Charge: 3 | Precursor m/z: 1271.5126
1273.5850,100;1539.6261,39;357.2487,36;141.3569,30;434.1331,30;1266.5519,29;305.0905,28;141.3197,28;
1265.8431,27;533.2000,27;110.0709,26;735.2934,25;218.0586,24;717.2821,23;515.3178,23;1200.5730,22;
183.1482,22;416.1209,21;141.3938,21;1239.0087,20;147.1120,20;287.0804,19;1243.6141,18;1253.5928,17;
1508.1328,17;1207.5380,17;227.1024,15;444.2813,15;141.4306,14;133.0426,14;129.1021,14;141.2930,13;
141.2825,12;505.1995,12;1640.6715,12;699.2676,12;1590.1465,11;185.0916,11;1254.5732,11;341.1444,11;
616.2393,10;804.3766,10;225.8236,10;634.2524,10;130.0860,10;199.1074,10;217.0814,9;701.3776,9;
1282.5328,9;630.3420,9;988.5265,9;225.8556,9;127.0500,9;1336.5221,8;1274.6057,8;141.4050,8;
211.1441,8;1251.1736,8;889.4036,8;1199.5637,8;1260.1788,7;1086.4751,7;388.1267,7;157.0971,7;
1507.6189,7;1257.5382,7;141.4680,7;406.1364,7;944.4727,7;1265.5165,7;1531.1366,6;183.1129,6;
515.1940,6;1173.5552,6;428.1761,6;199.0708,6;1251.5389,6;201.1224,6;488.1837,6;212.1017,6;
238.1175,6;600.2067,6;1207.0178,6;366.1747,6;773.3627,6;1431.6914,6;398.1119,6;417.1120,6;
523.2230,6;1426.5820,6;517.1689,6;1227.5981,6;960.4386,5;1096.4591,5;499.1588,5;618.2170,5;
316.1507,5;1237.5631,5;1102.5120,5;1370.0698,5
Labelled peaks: 110.0709 = Imm-H; 129.1021 = y1-H2O; 130.0860 = y1-NH3; 133.0426 = a1; 147.1120 = y1; 157.0971 = internal SP-CO; 183.1129 = internal VT-H2O; 183.1482 = internal PI-CO; 185.0916 = internal SP; 199.0708 = internal SE-H2O; 199.1074 = internal TP; 201.1224 = internal VT; 211.1441 = internal PI; 217.0814 = internal SE; 218.0586 = b2; 227.1024 = internal PE; 287.0804 = b3-H2O; 305.0905 = b3; 316.1507 = internal SEV; 341.1444 = internal PEN; 357.2487 = y3; 406.1364 = a4; 416.1209 = b4-H2O; 428.1761 = internal PENS; 434.1331 = b4; 444.2813 = y4; 515.1940 = b5-H2O; 515.3178 = y5; 533.2000 = b5; 616.2393 = b6-H2O; 630.3420 = y6; 634.2524 = b6; 701.3776 = y7; 717.2821 = b7-H2O; 735.2934 = b7; 988.5265 = y10; 1096.4591 = y20^2; 1207.0178 = y23-CH4SO^2; 1239.0087 = y23^2; 1265.5165 = precursor-H2O^3; 1265.8431 = precursor-NH3^3; 1282.5328 = y24^2; 1336.5221 = b13; 1426.5820 = y27^2; 1431.6914 = y14; 1531.1366 = y29-NH3^2; 1539.6261 = y29^2; 1590.1465 = y30^2; 1640.6715 = y31^2
Interpretation: C(+57.02)GSEVTTPENSSSPGMMDM(+15.99)HDDNSNQSSIADASPIK
Chance of being right: 45%
Competing matches: C(+57.02)GSEVTTPENSSSPGMM(+15.99)DMHDDNSNQSSIADASPIK (prob. 35%); C(+57.02)GSEVTTPENSSSPGM(+15.99)MDMHDDNSNQSSIADASPIK (prob. 5%); something else (prob. 15%)
Localization is not certain.
Taxon: Homo sapiens

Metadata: The analysed material came from Homo sapiens. Experimental condition: strain: Expi293F; material: purified recombinant PBAF complex bound to acetylated nucleosome; treatment: DSS cross-linking with ADP-BeF3. Digestion enzyme: trypsin. Spectra were acquired by HCD fragmentation; the instrument was Q Exactive.